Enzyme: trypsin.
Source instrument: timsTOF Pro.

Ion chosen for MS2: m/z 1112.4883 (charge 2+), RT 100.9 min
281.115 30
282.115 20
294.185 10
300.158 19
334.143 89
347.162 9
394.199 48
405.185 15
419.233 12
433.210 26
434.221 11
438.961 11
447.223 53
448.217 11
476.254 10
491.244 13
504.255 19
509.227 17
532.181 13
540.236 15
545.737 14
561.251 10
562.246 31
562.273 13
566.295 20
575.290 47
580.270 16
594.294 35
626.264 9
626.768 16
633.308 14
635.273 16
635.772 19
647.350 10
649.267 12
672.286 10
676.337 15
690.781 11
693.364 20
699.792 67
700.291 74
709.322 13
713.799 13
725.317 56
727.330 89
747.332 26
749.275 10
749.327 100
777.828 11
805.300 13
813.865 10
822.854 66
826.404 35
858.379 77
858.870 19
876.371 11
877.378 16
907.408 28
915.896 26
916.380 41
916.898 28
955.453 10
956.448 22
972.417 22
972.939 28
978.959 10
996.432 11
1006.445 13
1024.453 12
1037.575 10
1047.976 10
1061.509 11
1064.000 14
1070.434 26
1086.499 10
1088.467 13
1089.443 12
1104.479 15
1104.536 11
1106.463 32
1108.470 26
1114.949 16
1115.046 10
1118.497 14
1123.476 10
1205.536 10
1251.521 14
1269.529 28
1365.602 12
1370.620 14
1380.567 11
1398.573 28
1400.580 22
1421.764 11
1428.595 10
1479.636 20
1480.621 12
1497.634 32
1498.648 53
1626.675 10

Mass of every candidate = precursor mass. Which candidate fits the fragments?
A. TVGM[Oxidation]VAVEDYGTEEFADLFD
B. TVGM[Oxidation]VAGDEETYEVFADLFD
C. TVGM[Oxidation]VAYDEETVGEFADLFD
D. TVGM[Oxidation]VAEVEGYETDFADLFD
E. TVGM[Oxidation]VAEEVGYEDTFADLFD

Answer: B
Counting the matched b and y ions gives 9 for A, 17 for B, 9 for C, 9 for D and 9 for E.

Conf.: 0.99
Matched peaks:
y2 +FD: 281.115
y3 +L: 394.199
y4 +D: 509.227
y5 +A: 580.270
y6 +F: 727.330
y7 +V: 826.404
y8 +E: 955.453
y9 +Y: 1118.497
b4: 405.185
b5 +V: 504.255
b6 +A: 575.290
b8 +GD: 747.332
b9 +E: 876.371
b11 +ET: 1106.463
b12 +Y: 1269.529
b13 +E: 1398.573
b14 +V: 1497.634
y5-H2O: 562.246
y6-H2O: 709.322
b9-H2O: 858.379
b11-H2O: 1088.467
b12-CH4SO: 1205.536
b12-H2O: 1251.521
b13-H2O: 1380.567
b14-H2O: 1479.636
b15-H2O: 1626.675
a5: 476.254
int ADL: 300.158
int FAD: 334.143
int VFAD: 433.210
int EVFA: 447.223
b14 isotope: 1498.648